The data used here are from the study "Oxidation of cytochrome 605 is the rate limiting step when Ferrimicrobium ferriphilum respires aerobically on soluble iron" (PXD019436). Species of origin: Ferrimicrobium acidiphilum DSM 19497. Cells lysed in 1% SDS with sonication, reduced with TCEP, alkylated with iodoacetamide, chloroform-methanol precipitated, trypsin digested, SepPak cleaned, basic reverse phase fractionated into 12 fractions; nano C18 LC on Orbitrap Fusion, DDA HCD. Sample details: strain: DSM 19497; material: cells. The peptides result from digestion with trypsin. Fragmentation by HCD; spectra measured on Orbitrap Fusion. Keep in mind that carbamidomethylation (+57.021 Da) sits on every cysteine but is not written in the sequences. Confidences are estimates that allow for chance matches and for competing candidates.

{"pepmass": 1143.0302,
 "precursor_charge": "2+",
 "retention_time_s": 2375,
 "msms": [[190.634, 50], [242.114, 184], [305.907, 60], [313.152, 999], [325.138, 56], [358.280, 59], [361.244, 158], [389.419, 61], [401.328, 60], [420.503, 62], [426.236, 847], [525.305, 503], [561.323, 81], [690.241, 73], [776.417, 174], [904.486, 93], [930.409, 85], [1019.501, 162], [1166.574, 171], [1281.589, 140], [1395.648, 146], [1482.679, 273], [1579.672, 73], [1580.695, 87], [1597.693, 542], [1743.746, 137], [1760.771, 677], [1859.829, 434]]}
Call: [Formyl]-NVAIVYDSNDFDQSQAETLK (prob. 85%)
PTMs: formylation on the N-terminus; Theoretical neutral mass: 2284.0495 Da; Bonds covered: 14 of 19; Source protein: Leucine-specific-binding protein (livK, A0A0D8FQH3); Protein positions: 187-206; Species: Ferrimicrobium acidiphilum; Stretches of unproven order: N1-V2, S14-Q15, A16-E17, T18-K20
Identified fragments: 242.114 -> b2+, 313.152 -> b3+, 361.244 -> y3+, 426.236 -> b4+, 525.305 -> b5+, 561.323 -> y5+, 776.417 -> y7+, 904.486 -> y8+, 930.409 -> y16++, 1019.501 -> y9+, 1166.574 -> y10+, 1281.589 -> y11+, 1395.648 -> y12+, 1482.679 -> y13+, 1579.672 -> b14-NH3+, 1580.695 -> y14-NH3+, 1597.693 -> y14+, 1743.746 -> y15-NH3+, 1760.771 -> y15+, 1859.829 -> y16+